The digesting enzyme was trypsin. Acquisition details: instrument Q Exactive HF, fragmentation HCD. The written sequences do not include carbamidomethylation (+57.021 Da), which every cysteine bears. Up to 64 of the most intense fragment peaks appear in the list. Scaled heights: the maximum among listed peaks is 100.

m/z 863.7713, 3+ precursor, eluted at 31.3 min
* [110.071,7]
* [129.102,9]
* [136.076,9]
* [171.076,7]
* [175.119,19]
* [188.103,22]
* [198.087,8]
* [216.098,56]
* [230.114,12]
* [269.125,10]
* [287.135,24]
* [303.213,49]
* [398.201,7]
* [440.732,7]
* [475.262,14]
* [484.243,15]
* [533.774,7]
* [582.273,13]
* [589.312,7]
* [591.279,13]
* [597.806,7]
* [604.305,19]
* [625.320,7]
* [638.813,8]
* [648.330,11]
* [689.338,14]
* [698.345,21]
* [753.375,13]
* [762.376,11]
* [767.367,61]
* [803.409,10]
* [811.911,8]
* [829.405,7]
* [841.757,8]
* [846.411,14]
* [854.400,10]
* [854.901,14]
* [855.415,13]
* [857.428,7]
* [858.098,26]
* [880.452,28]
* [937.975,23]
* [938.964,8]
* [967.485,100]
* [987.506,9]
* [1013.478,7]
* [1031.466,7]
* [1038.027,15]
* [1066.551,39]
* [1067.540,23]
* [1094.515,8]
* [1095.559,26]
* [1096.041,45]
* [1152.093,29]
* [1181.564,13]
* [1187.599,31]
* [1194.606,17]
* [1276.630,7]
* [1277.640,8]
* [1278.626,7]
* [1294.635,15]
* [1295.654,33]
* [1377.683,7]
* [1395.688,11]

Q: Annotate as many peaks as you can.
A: 175.12 y1, 303.21 y2, 475.26 y4, 604.31 y5, 767.37 y6, 880.45 y7, 440.73 y7^2, 967.49 y8, 484.24 y8^2, 1066.55 y9, 533.77 y9^2, 1194.61 y10, 597.81 y10^2, 1295.65 y11, 648.33 y11^2, 937.98 y16^2, 987.51 y17^2, 1038.03 y18^2, 1095.56 y19^2, 1152.09 y20^2, 1187.60 y21^2, 216.10 b2, 287.14 b3, 1094.52 b10, 1181.56 b11, 591.28 b11^2, 1294.64 b12, 1395.69 b13, 698.35 b13^2, 762.38 b14^2, 811.91 b15^2, 855.42 b16^2, 1277.64 y11-H2O, 1278.63 y11-NH3, 198.09 b2-H2O, 269.13 b3-H2O, 582.27 b11-H2O^2, 1276.63 b12-H2O, 638.81 b12-H2O^2, 1377.68 b13-H2O, 689.34 b13-H2O^2, 753.38 b14-H2O^2, 803.41 b15-NH3^2, 846.41 b16-H2O^2, 188.10 a2, 858.10 precursor-NH3^3, 230.11 int TQ, 110.07 H immonium, 136.08 Y immonium

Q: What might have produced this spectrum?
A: NTALDTVHQNSITQVSIYEGDKR
Confidence in the match: near certain

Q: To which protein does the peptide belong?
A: Actin-related protein 2/3 complex subunit (F2P81_009994, A0A6A4SZ74), residues 316 to 338 (shared; other genes: 1).

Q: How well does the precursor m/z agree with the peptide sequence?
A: The calculated m/z is 863.7683, so the error is +3.5 ppm.